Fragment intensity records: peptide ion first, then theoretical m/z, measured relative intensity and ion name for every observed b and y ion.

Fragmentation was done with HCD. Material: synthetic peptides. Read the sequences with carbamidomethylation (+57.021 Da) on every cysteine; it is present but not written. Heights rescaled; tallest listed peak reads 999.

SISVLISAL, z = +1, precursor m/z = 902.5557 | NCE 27
'201.1234','70' [b2]
'203.1390','20' [y2]
'288.1554','60' [b3]
'290.1711','80' [y3]
'387.2238','440' [b4]
'403.2551','90' [y4]
'500.3079','999' [b5]
'516.3392','140' [y5]
'613.3920','290' [b6]
'615.4076','30' [y6]
'700.4240','140' [b7]
'702.4396','20' [y7]
'771.4611','100' [b8]

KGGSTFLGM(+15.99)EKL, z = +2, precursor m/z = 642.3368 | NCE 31
'186.1237','200' [b2]
'260.1969','799' [y2]
'330.1772','100' [b4]
'374.7030','67' [b8^2]
'389.2395','233' [y3]
'431.2249','133' [b5]
'448.2207','100' [b9^2]
'512.7421','33' [b10^2]
'536.2748','233' [y4]
'576.7896','266' [b11^2]
'578.2933','366' [b6]
'593.2963','699' [y5]
'691.3774','732' [b7]
'706.3804','266' [y6]
'748.3988','400' [b8]
'853.4488','166' [y7]
'895.4342','433' [b9]
'954.4965','133' [y8]
'1024.4768','999' [b10]
'1041.5286','100' [y9]
'1098.5499','133' [y10]
'1155.5714','699' [y11]

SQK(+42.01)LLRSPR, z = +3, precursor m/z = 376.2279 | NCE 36
'175.1190','300' [y1]
'216.0979','90' [b2]
'258.1561','170' [y4^2]
'272.1717','190' [y2]
'314.6981','559' [y5^2]
'359.2037','290' [y3]
'371.2401','999' [y6^2]
'386.2034','40' [b3]
'428.2560','20' [b7^2]
'456.2929','909' [y7^2]
'499.2875','40' [b4]
'520.3222','160' [y8^2]
'628.3889','10' [y5]

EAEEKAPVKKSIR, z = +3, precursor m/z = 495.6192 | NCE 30
'175.1190','180' [y1]
'201.0870','320' [b2]
'316.2161','310' [y5^2]
'330.1296','200' [b3]
'375.2350','470' [y3]
'414.2767','410' [y7^2]
'449.7953','569' [y8^2]
'503.3300','999' [y4]
'513.8428','689' [y9^2]
'578.3641','609' [y10^2]
'631.4250','500' [y5]
'642.8853','729' [y11^2]
'678.4039','270' [y12^2]
'827.5461','320' [y7]

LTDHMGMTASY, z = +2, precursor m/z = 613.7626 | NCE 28
'182.0812','899' [y1]
'215.1390','30' [b2]
'269.1132','999' [y2]
'340.1503','50' [y3]
'441.1980','20' [y4]
'444.1911','60' [b8^2]
'467.2249','70' [b4]
'479.7097','70' [b9^2]
'523.2257','90' [b10^2]
'598.2654','130' [b5]
'629.2599','10' [y6]
'655.2868','80' [b6]
'786.3273','220' [b7]
'887.3750','190' [b8]
'958.4121','370' [b9]
'1012.3863','30' [y9]
'1045.4441','220' [b10]
'1113.4340','20' [y10]

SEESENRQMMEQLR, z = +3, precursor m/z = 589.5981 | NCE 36
'175.1190','220' [y1]
'217.0819','420' [b2]
'288.2030','30' [y2]
'346.1245','20' [b3]
'416.2616','160' [y3]
'545.3042','220' [y4]
'603.2975','310' [y9^2]
'667.8188','110' [y10^2]
'676.3447','200' [y5]
'711.3348','649' [y11^2]
'775.8561','999' [y12^2]
'807.3851','150' [y6]
'840.3774','80' [y13^2]
'935.4437','110' [y7]

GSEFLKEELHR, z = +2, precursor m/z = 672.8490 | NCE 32
'145.0608','100' [b2]
'175.1190','350' [y1]
'274.1034','370' [b3]
'312.1779','140' [y2]
'406.2247','150' [y6^2]
'421.1718','240' [b4]
'425.2619','190' [y3]
'462.7667','140' [y7^2]
'534.2559','70' [b5]
'536.3009','270' [y8^2]
'554.3045','290' [y4]
'600.8222','100' [y9^2]
'644.3383','90' [y10^2]
'683.3471','769' [y5]
'791.3934','60' [b7]
'811.4421','999' [y6]
'920.4360','40' [b8]
'924.5261','509' [y7]
'1033.5200','30' [b9]
'1071.5946','200' [y8]
'1170.5790','70' [b10]
'1200.6372','30' [y9]